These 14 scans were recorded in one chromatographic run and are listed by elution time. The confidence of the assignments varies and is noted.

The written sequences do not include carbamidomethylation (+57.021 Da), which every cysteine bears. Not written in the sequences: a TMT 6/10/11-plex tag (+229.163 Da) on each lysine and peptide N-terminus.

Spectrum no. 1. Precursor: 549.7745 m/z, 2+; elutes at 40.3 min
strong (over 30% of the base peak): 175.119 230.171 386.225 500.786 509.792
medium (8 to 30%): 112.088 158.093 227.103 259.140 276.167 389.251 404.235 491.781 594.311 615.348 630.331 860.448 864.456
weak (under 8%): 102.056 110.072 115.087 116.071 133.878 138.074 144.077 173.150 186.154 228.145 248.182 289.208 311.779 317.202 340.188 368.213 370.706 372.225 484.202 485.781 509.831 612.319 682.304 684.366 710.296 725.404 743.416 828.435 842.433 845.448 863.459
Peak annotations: y1 +R at 175.119, y2 +T at 276.167, y3 +L at 389.251, y5 +PE at 615.348, b1 +S at 317.202, b2 +S(+79.97) at 484.202, b4 +PE at 710.296, y1-NH3 at 158.093, y2-NH3 at 259.140, y3-NH3 at 372.225, y6-H3PO4 at 684.366, b2-H3PO4 at 386.225, b4-H3PO4 at 612.319, b5-H3PO4 at 725.404, a1 at 289.208, a4 at 682.304, p-H3PO4++ at 500.786, internal-PE at 227.103, internal-PEL at 340.188, E immonium at 102.056, R-NH3 immonium at 112.088, whole tag at 230.171
Suggested sequence: SS(+79.97)PELTR (0.99)
Theoretical neutral mass: 1097.5321 Da
Intensity explained: 55%
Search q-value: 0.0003
Protein: Serine/arginine repetitive matrix protein 2 (Srrm2, Q8BTI8)
Position in protein: 1649-1655

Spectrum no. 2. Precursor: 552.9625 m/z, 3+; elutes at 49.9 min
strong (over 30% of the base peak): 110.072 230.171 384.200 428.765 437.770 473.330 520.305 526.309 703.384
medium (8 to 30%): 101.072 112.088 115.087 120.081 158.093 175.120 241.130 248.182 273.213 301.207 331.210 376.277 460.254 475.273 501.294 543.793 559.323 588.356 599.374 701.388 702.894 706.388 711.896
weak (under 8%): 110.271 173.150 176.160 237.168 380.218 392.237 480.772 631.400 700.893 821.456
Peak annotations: y1 +K at 376.277, y2 +P at 473.330, y2++ at 237.168, b1 +A at 301.207, b3 +SS at 475.273, b4 +L at 588.356, b5 +D at 703.384, b7++ +TR at 480.772, y4-H3PO4 at 599.374, y6-H3PO4++ at 428.765, b9-H3PO4++ at 543.793, a1 at 273.213, p-H3PO4+++ at 520.305, R-NH3 immonium at 112.088, whole tag at 230.171
Suggested sequence: ASSLDTRGS(+79.97)PK (0.99)
Theoretical neutral mass: 1655.8649 Da
Intensity explained: 50%
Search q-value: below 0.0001
Protein: Voltage-dependent calcium channel beta subunit-associated regulatory protein (Cbarp, Q66L44)
Position in protein: 311-321

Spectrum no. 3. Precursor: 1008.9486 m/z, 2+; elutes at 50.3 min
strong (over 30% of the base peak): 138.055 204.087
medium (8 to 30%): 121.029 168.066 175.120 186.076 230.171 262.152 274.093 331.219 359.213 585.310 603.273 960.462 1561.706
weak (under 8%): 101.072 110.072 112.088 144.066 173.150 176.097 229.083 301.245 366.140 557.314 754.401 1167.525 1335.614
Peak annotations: y1 +R at 175.120, y2 +S at 262.152, y5 +PED at 603.273, b1 +E at 359.213, b3 +PE at 585.310, a1 at 331.219, a3 at 557.314, H immonium at 110.072, R-NH3 immonium at 112.088, whole tag at 230.171
Suggested sequence: EPEPAPPYHS(+79.97)PEDSR (0.80); alternatively EPEPAPPY(+79.97)HSPEDSR (0.10)
Protein: Potassium voltage-gated channel subfamily KQT member 2 (Kcnq2, Q9Z351)
Position in protein: 672-686

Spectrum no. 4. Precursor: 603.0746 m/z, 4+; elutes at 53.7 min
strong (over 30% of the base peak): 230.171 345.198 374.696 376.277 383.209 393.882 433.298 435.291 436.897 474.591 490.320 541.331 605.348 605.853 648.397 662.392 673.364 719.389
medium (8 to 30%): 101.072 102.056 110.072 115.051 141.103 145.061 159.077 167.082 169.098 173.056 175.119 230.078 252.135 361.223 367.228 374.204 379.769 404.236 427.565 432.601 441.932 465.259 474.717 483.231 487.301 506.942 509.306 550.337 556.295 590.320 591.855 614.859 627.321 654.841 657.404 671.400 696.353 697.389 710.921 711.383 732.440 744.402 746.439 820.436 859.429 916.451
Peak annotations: y1 +K at 376.277, y2 +G at 433.298, y3 +G at 490.320, y4 +D at 605.348, y6 +GG at 719.389, y7 +T at 820.436, b6++ at 590.320, b6+++ at 393.882, b7++ +E at 654.841, b7+++ at 436.897, b8++ +L at 711.383, b8+++ at 474.591, b9+++ +P at 506.942, b4-H3PO4++ at 435.291, b6-H3PO4++ at 541.331, b7-H3PO4++ at 605.853, b8-H3PO4++ at 662.392, b9-H3PO4++ at 710.921, b10-H3PO4++ at 746.439, internal-GG at 115.051, internal-PA-CO at 141.103, internal-GD-CO at 145.061, internal-TG at 159.077, internal-PA at 169.098, internal-GD at 173.056, internal-GGD at 230.078, E immonium at 102.056, whole tag at 230.171
Suggested sequence: KGRS(+79.97)PDELPATGGDGGK (0.99)
Theoretical neutral mass: 2408.2669 Da
Intensity explained: 54%
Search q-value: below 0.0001
Protein: Protein diaphanous homolog 1 (Diaph1, O08808)
Position in protein: 19-35

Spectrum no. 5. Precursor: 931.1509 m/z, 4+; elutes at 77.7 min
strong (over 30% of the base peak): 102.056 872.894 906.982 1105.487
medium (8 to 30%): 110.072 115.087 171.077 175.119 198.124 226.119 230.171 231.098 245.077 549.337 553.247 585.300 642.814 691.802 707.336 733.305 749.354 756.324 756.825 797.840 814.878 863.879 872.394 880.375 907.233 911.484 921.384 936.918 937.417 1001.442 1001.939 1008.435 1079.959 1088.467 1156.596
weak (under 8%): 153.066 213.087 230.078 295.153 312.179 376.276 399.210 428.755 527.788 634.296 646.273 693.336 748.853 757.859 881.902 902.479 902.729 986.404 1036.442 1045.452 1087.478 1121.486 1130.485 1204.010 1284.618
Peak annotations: y1 +R at 175.119, y2 +H at 312.179, y3 +S at 399.210, y5 +SC at 646.273, y6 +S at 733.305, y7 +F at 880.375, y8 +Q at 1008.435, y9 +P at 1105.487, y9++ at 553.247, b2 +YR at 549.337, b5++ +HLG at 428.755, b9++ at 691.802, b10++ +E at 756.324, b13++ +TND at 921.384, y2-NH3 at 295.153, y9-H2O at 1087.478, y9-NH3 at 1088.467, b7-H3PO4++ at 527.788, b8-H3PO4++ at 585.300, b9-H3PO4 at 1284.618, b9-H3PO4++ at 642.814, b10-H3PO4++ at 707.336, b11-H3PO4++ at 757.859, b11-H2O++ at 797.840, b12-H3PO4++ at 814.878, b13-H3PO4++ at 872.394, b14-H3PO4++ at 936.918, b15-H3PO4++ at 1001.442, internal-PQ-CO at 198.124, internal-ET-H2O at 213.087, internal-PQ at 226.119, internal-ND at 230.078, internal-ET at 231.098, internal-ED at 245.077, E immonium at 102.056, H immonium at 110.072, whole tag at 230.171, b10++ M+1 at 756.825, b13-H3PO4++ M+1 at 872.894, b14-H3PO4++ M+1 at 937.417, b15-H3PO4++ M+1 at 1001.939
Suggested sequence: YRHLGS(+79.97)EDDETNDEESSTEIPQFSSCSHR (0.99)
Theoretical neutral mass: 3720.5474 Da
Intensity explained: 74%
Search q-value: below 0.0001
Protein: Microtubule-associated serine/threonine-protein kinase 3 (Mast3, Q3U214)
Position in protein: 697-725

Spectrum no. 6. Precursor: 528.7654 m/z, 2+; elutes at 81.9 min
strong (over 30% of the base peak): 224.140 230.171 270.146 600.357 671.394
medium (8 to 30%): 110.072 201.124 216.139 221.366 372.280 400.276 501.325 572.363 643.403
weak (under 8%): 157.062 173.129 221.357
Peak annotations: b2 +GL at 400.276, b4 +EA at 600.357, b5 +A at 671.394, y2-H3PO4 at 201.124, a2 at 372.280, a3 at 501.325, a4 at 572.363, whole tag at 230.171
Suggested sequence: GLEAASS(+79.97)L (0.70); alternatively GLEAAS(+79.97)SL (0.30)
Protein: Ribonuclease H2 subunit A (Rnaseh2a, Q9CWY8)
Position in protein: 294-301

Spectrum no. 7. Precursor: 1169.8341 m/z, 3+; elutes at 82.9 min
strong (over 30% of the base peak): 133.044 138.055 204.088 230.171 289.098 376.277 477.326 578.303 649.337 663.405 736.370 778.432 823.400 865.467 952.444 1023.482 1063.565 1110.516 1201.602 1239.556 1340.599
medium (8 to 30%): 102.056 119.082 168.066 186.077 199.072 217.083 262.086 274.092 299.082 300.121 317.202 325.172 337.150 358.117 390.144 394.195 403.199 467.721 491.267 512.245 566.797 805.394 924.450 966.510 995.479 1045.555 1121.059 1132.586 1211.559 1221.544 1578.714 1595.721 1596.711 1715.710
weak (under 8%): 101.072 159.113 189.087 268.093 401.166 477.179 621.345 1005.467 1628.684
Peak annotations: y1 +K at 376.277, y2 +T at 477.326, y3 +W at 663.405, y4 +D at 778.432, y5 +S at 865.467, y6 +T at 966.510, y7 +P at 1063.565, b1 +S at 317.202, b3 +SS at 491.267, b4 +S at 578.303, b5 +A at 649.337, b6 +S at 736.370, b7 +S at 823.400, b8 +E at 952.444, b9 +A at 1023.482, b10 +S at 1110.516, b11 +E at 1239.556, b12 +T at 1340.599, b14 +CQ at 1628.684, y7-H2O at 1045.555, y8-H3PO4 at 1132.586, y8-H3PO4++ at 566.797, y12-H3PO4 at 1595.721, b7-H2O at 805.394, b9-H2O at 1005.467, b11-H2O at 1221.544, a5 at 621.345, a8 at 924.450, a11 at 1211.559, internal-TS at 189.087, internal-SE-H2O at 199.072, internal-SE at 217.083, internal-TC at 262.086, internal-CQ at 289.098, internal-TCQ at 390.144, internal-PTSD at 401.166, internal-TCQS at 477.179, Q immonium at 101.072, E immonium at 102.056, C(cam) immonium at 133.044, whole tag at 230.171, y12-H3PO4 M+1 at 1596.711
Suggested sequence: SSSSASSEASETCQSVSECSS(+79.97)PTSDWTK (0.98)
Theoretical neutral mass: 3506.4744 Da
Intensity explained: 78%
Protein: Protein MTSS 2 (Mtss2, Q6P9S0)
Position in protein: 316-343

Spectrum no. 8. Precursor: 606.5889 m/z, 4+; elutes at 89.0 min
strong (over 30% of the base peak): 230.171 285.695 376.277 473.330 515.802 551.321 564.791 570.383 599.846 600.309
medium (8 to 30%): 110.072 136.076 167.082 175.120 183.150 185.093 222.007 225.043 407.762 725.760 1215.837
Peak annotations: y1 +K at 376.277, y2 +P at 473.330, y3 +P at 570.383, y3++ at 285.695, b6++ at 564.791, b7++ +A at 600.309, b4-H3PO4++ at 407.762, b7-H3PO4++ at 551.321, b8-H3PO4++ at 599.846, internal-PS-H2O at 167.082, internal-PS at 185.093, Y immonium at 136.076, whole tag at 230.171
Suggested sequence: KSAS(+79.97)TDAPPYPSIPPK (0.55); alternatively KS(+79.97)ASTDAPPYPSIPPK (0.40)
Protein: SH3 domain-containing protein 19 (Sh3d19, Q91X43)
Position in protein: 147-162

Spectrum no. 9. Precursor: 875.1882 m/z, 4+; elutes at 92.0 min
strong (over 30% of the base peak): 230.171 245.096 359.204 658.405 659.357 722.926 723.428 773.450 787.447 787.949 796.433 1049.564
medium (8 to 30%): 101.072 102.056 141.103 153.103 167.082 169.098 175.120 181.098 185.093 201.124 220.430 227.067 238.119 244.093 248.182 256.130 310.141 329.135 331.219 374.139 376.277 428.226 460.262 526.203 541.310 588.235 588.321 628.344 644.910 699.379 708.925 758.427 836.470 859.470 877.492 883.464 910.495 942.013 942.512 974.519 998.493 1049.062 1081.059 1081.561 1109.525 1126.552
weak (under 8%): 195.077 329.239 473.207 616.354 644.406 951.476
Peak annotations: y1 +R at 175.120, y3 +PS at 359.204, y4 +S(+79.97) at 526.203, b2 +ET at 460.262, b3 +Q at 588.321, b4 +A at 659.357, b5 +V at 758.427, b6 +T at 859.470, b8++ +VK at 658.405, b9++ +E at 722.926, b10++ +E at 787.447, b15++ at 1081.059, y4-H3PO4 at 428.226, y5-H3PO4 at 541.310, y6-H3PO4 at 628.344, y7-H3PO4 at 699.379, y8-H3PO4 at 796.433, y9-H3PO4 at 883.464, y10-H3PO4 at 998.493, y11-H3PO4 at 1126.552, a1 at 331.219, internal-PA-CO at 141.103, internal-SP-H2O at 167.082, internal-PA at 169.098, internal-SP at 185.093, internal-VT at 201.124, internal-SPA-H2O at 238.119, internal-QD at 244.093, internal-PM(+15.99) at 245.096, internal-SPA at 256.130, internal-EPM(+15.99) at 374.139, internal-PM(+15.99)EV at 473.207, internal-PM(+15.99)EVD at 588.235, internal-KEE at 616.354, Q immonium at 101.072, E immonium at 102.056, whole tag at 230.171, b9++ M+1 at 723.428, b10++ M+1 at 787.949
Suggested sequence: ETQAVTVKEEPM(+15.99)EVDIQDSPASIS(+79.97)PSR (0.99)
Theoretical neutral mass: 3496.7050 Da
Intensity explained: 74%

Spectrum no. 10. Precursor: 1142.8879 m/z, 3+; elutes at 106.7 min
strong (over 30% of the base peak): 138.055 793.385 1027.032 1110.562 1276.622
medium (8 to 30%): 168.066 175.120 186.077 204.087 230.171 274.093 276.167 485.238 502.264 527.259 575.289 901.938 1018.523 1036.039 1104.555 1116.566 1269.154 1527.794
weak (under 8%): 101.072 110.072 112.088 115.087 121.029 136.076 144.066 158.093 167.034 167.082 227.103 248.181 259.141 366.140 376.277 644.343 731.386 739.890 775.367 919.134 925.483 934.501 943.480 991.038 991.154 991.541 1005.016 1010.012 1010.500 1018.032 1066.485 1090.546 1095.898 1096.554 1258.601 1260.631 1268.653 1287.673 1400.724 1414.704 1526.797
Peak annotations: y1 +R at 175.120, y2 +T at 276.167, y4 +PE at 502.264, y6 +YQ at 793.385, y9 +SAD at 1066.485, y11 +PL at 1276.622, y16++ at 901.938, b3 +ETD at 575.289, b4 +R at 731.386, b9 at 1287.673, b9++ at 644.343, y1-NH3 at 158.093, y2-NH3 at 259.141, y4-NH3 at 485.238, y11-H2O at 1258.601, b12-H3PO4 at 1526.797, b17-H3PO4++ at 1027.032, b22-H3PO4++ at 1268.653, internal-PE at 227.103, internal-PSRAD at 527.259, Q immonium at 101.072, R-NH3 immonium at 112.088, Y immonium at 136.076, whole tag at 230.171, b22-H3PO4++ M+1 at 1269.154, b12-H3PO4 M+1 at 1527.794
Suggested sequence: ETDRLINSELGS(+79.97)PSRADPLSADYQPETR (0.85)
Theoretical neutral mass: 3425.6303 Da
Intensity explained: 46%
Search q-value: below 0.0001
Protein: Heparan-alpha-glucosaminide N-acetyltransferase (Hgsnat, Q3UDW8)
Position in protein: 227-254

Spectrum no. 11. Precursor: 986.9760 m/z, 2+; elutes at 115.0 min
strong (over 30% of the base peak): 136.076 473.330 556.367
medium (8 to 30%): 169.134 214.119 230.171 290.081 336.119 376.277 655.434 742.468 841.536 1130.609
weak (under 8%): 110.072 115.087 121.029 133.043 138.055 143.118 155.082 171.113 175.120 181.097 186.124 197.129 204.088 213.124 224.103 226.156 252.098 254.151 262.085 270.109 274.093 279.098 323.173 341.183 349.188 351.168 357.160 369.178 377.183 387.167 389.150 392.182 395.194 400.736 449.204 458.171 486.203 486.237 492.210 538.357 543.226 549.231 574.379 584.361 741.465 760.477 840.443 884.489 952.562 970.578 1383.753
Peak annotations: y1 +K at 376.277, y2 +P at 473.330, b4 at 655.434, H immonium at 110.072, C(cam) immonium at 133.043, whole tag at 230.171
Suggested sequence: LLAQHAT(+79.97)S(+79.97)ECPK (0.90)
Theoretical neutral mass: 1971.9296 Da
Intensity explained: 32%
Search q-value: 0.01
Protein: TNF receptor-associated factor 4 (Traf4, Q61382)
Position in protein: 179-190

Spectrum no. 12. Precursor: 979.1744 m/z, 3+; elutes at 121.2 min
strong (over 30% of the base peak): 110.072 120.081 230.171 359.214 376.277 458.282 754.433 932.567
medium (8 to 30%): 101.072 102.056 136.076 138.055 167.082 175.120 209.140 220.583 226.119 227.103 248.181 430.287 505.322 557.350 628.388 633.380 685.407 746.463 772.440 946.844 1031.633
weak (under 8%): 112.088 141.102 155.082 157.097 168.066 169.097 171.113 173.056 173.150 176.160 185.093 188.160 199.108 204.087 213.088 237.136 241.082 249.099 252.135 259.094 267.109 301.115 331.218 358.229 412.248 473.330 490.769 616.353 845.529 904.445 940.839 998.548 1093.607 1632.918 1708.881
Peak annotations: y1 +K at 376.277, y2 +E at 505.322, y3 +Q at 633.380, y4 +L at 746.463, y5 +V at 845.529, y6 +S at 932.567, y7 +V at 1031.633, b1 +E at 359.214, b2 +V at 458.282, b3 +V at 557.350, b4 +A at 628.388, b5 +G at 685.407, y3-NH3 at 616.353, b6-H3PO4 at 754.433, b9-H3PO4 at 1093.607, a1 at 331.218, a2 at 430.287, internal-VA at 171.113, internal-PE-CO at 199.108, internal-HV-CO at 209.140, internal-PE at 227.103, internal-HV at 237.136, internal-EH-H2O at 249.099, internal-EH at 267.109, internal-GQD at 301.115, Q immonium at 101.072, E immonium at 102.056, H immonium at 110.072, F immonium at 120.081, whole tag at 230.171
Suggested sequence: EVVAGS(+79.97)PELGQDFEHVSVLQEK (0.99)
Theoretical neutral mass: 2934.4782 Da
Intensity explained: 70%
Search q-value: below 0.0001
Protein: Spectrin beta chain (Sptbn4, Q8VIE5)
Position in protein: 1743-1764

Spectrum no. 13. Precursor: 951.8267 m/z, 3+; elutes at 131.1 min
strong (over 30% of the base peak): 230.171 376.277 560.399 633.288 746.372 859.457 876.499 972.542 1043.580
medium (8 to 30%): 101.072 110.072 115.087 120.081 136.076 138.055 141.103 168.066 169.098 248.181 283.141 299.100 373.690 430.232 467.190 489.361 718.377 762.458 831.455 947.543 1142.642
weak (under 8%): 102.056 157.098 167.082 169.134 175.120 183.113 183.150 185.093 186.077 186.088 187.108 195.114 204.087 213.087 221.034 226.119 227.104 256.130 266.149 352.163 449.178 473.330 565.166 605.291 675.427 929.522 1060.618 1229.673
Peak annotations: y1 +K at 376.277, y2 +L at 489.361, y3 +A at 560.399, y4 +D at 675.427, y5 +S at 762.458, y6 +N at 876.499, y7 +A at 947.543, y8 +L at 1060.618, b3 +ENC at 633.288, b4 +L at 746.372, b5 +I at 859.457, b6 +L at 972.542, b7 +A at 1043.580, b8 +V at 1142.642, b9 +S at 1229.673, y7-H2O at 929.522, a3 at 605.291, a4 at 718.377, internal-PA-CO at 141.103, internal-SP-CO at 157.098, internal-SP-H2O at 167.082, internal-PA at 169.098, internal-SP at 185.093, internal-AN at 186.088, internal-VS at 187.108, internal-SPA at 256.130, internal-PAN at 283.141, internal-PANS(+79.97)D at 565.166, E immonium at 102.056, whole tag at 230.171
Suggested sequence: ENCLILAVSPANS(+79.97)DLANSDALK (0.50); alternatively ENCLILAVS(+79.97)PANSDLANSDALK (0.50)
Protein: Dynamin-1 (Dnm1, P39053)
Position in protein: 167-188

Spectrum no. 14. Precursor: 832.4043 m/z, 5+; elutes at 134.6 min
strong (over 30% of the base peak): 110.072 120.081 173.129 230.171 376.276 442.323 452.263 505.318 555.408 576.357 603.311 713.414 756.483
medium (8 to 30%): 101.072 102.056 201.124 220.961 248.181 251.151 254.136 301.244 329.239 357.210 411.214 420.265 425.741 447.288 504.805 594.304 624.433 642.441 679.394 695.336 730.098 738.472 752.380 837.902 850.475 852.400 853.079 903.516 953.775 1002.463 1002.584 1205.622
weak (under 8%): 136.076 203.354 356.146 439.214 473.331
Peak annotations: y1 +K at 376.276, y2 +E at 505.318, y3 +A at 576.357, y4 +H at 713.414, y4++ at 357.210, y5 +H at 850.475, y5++ at 425.741, y8 +PEE at 1205.622, y8++ at 603.311, b1 +V at 329.239, b2 +I at 442.323, b3 +L at 555.408, b4 +S at 642.441, b5 +N at 756.483, b6 +M(+15.99) at 903.516, b7 +V at 1002.584, y8-H2O++ at 594.304, y10-H3PO4++ at 695.336, y13-H3PO4++ at 837.902, y16-H3PO4++ at 1002.463, b4-H2O at 624.433, b5-H2O at 738.472, a1 at 301.244, internal-LS-CO at 173.129, internal-LS at 201.124, internal-HL at 251.151, internal-PEE at 356.146, E immonium at 102.056, H immonium at 110.072, F immonium at 120.081, whole tag at 230.171
Suggested sequence: VILSNM(+15.99)VSISSEPFGHLVDDGDIS(+79.97)DPEEHHAEK (0.95)
Theoretical neutral mass: 4156.9706 Da
Intensity explained: 80%
Protein: EARP and GARP complex-interacting protein 1 (Eipr1, Q8K0G5)
Position in protein: 297-329

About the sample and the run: Organism of origin: Mus musculus. Phosphoproteomics of mouse models of neurodegeneration (CK-p25, 5XFAD, Tau P301S) in hippocampus and cortex, compared with wild-type or control mice. TMT-multiplexed peptides were enriched for phosphotyrosine, MAPK/CDK substrate motifs or global phosphopeptides. Urea lysis, trypsin digestion, TMT 6/10-plex labelling, pTyr IP plus IMAC, pSer/pThr motif IP, high-pH fractionation, Fe-NTA; nanoLC-MS/MS on Q Exactive Plus/HF-X Orbitrap, HCD. Sample details: method: TMT labelled, phosphopeptide enrichment, LC-MS/MS. Proteolysis: trypsin. Fragmentation | HCD.